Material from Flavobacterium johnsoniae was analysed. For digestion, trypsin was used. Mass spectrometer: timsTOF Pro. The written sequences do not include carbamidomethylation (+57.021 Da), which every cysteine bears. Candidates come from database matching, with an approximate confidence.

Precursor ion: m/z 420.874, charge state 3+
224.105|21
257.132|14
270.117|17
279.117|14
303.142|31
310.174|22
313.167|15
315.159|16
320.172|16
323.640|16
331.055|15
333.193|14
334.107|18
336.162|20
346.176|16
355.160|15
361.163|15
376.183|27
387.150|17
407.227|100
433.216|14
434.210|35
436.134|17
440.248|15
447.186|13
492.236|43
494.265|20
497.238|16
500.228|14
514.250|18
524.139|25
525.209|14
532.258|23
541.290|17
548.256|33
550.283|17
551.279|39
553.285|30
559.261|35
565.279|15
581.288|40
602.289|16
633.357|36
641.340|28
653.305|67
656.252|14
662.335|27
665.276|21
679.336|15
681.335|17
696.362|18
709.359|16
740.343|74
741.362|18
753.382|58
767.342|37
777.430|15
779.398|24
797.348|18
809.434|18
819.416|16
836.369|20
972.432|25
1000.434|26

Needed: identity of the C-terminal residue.
K (lysine).

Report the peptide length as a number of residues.
Residues: 11.

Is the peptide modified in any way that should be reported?
Negative.

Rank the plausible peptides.
GGYRFEGSPYK (99%)

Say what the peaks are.
310.174 y2; 407.227 y3; 433.216 int RFE; 434.210 b4; 551.279 y5; 602.289 y10^2; 767.342 b7; 836.369 b8-H2O

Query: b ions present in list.
b4 and b7.